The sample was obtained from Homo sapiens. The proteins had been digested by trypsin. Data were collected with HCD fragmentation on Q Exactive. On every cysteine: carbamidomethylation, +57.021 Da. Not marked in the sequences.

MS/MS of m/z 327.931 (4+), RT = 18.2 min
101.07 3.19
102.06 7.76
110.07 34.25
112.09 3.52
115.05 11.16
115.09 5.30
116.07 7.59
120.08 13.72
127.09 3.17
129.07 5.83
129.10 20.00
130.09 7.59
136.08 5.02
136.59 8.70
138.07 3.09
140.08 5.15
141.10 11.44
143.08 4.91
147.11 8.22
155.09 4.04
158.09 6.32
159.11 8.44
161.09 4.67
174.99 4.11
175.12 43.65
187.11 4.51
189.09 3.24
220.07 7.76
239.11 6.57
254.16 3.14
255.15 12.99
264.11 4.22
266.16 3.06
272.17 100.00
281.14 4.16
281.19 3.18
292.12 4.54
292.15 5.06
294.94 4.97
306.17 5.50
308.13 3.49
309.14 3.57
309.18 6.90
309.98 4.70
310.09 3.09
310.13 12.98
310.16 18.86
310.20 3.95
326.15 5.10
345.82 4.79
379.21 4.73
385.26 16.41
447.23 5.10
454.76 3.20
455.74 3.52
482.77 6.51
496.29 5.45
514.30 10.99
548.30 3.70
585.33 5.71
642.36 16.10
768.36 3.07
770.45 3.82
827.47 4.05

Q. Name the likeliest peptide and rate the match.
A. VSTHK[+114.0429]GAELPR
Match confidence: firm, 99%

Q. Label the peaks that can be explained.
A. 101.07 GA-CO internal | 102.06 imm(E) | 110.07 imm(H) | 112.09 imm(R-NH3) | 129.07 GA internal | 136.59 y2++ | 158.09 y1-NH3+ | 159.11 a2+ | 161.09 ST-CO internal | 175.12 y1+ | 187.11 b2+ | 189.09 ST internal | 239.11 TH internal | 254.16 y2-H2O+ | 255.15 y2-NH3+ | 272.17 y2+ | 308.13 STH-H2O internal | 326.15 STH internal | 385.26 y3+ | 496.29 y4-H2O+ | 514.30 y4+ | 585.33 y5+ | 642.36 y6+

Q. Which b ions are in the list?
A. b2.

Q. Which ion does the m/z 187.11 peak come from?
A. Assignment for m/z 187.11: b2+, i.e. the first 2 residues (VS), charge 1+.

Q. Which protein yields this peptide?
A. Protein ecdysoneless homolog (ECD, O95905), residues 464 to 474.